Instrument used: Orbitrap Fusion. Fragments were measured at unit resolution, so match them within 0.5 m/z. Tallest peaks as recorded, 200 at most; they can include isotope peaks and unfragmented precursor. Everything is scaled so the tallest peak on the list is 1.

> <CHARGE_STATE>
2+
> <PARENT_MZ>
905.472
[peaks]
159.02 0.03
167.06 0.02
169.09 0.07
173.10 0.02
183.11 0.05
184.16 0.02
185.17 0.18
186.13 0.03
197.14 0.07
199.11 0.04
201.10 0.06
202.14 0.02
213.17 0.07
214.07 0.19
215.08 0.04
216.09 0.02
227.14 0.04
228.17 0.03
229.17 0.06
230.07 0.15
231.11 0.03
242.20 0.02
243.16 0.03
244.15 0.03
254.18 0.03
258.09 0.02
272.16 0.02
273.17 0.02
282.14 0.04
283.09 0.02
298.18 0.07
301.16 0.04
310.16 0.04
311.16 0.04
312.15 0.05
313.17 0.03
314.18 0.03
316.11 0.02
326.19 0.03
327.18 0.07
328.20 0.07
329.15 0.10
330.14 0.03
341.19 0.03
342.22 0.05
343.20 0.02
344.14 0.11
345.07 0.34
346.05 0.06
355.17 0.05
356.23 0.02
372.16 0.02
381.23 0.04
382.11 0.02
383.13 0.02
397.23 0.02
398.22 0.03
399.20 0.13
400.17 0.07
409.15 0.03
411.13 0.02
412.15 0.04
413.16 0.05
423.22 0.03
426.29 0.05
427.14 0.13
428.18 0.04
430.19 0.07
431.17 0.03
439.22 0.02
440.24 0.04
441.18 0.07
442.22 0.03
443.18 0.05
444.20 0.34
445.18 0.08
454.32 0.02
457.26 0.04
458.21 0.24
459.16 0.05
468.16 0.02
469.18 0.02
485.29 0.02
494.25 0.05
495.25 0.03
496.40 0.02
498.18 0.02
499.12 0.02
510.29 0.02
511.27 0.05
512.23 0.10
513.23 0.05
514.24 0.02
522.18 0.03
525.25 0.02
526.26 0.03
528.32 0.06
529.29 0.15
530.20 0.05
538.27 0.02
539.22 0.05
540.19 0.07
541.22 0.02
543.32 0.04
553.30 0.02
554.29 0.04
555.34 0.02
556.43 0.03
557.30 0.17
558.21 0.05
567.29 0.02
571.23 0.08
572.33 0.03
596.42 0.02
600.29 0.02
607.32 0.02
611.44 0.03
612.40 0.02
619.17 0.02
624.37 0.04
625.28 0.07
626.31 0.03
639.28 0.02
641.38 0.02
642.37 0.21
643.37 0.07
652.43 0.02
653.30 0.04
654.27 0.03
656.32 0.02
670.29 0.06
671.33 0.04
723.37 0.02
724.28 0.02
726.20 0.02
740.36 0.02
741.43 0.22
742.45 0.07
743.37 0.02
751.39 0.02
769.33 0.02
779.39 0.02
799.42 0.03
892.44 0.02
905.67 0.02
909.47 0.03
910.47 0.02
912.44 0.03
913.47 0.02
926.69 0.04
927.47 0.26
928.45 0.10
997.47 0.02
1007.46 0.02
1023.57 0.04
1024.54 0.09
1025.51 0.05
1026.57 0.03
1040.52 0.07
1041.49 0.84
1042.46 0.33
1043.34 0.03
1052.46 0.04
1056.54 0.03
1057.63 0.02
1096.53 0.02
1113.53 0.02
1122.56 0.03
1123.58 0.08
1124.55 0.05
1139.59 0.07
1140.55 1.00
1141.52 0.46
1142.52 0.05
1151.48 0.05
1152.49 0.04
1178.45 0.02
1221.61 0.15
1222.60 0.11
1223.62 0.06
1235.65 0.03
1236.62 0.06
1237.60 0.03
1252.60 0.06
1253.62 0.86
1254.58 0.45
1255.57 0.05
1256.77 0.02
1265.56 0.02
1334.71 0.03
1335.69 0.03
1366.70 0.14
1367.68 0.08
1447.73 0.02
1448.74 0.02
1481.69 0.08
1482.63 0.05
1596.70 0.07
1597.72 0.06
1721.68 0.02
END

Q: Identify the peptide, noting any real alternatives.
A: {"VNDDIIVNWVNETLR[Label:13C(6)15N(4)]": "very high, 99%"}

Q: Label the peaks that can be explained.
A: 185.17 -> y1 | 298.18 -> y2 | 399.20 -> y3 | 528.32 -> y4 | 642.37 -> y5 | 741.43 -> y6 | 927.47 -> y7 | 1041.49 -> y8 | 1140.55 -> y9 | 571.23 -> y9²⁺ | 1253.62 -> y10 | 1366.70 -> y11 | 1481.69 -> y12 | 214.07 -> b2 | 329.15 -> b3 | 444.20 -> b4 | 557.30 -> b5 | 670.29 -> b6 | 167.06 -> y1-H2O | 381.23 -> y3-H2O | 510.29 -> y4-H2O | 511.27 -> y4-NH3 | 625.28 -> y5-NH3 | 723.37 -> y6-H2O | 909.47 -> y7-H2O | 1023.57 -> y8-H2O | 1024.54 -> y8-NH3 | 512.23 -> y8-H2O²⁺ | 1122.56 -> y9-H2O | 1123.58 -> y9-NH3 | 1235.65 -> y10-H2O | 1236.62 -> y10-NH3 | 197.14 -> b2-NH3 | 311.16 -> b3-H2O | 312.15 -> b3-NH3 | 427.14 -> b4-NH3 | 539.22 -> b5-H2O | 540.19 -> b5-NH3 | 653.30 -> b6-NH3 | 751.39 -> b7-H2O | 1052.46 -> b9-NH3 | 301.16 -> a3 | 529.29 -> a5 | 159.02 -> W immonium | 428.18 -> b4-NH3 isotope | 445.18 -> b4 isotope | 541.22 -> b5-NH3 isotope | 558.21 -> b5 isotope | 626.31 -> y5-NH3 isotope | 643.37 -> y5 isotope | 654.27 -> b6-NH3 isotope | 742.45 -> y6 isotope | 928.45 -> y7 isotope | 1025.51 -> y8-NH3 isotope | 1042.46 -> y8 isotope | 1124.55 -> y9-NH3 isotope | 1141.52 -> y9 isotope | 1237.60 -> y10-NH3 isotope | 1254.58 -> y10 isotope | 1367.68 -> y11 isotope | 1482.63 -> y12 isotope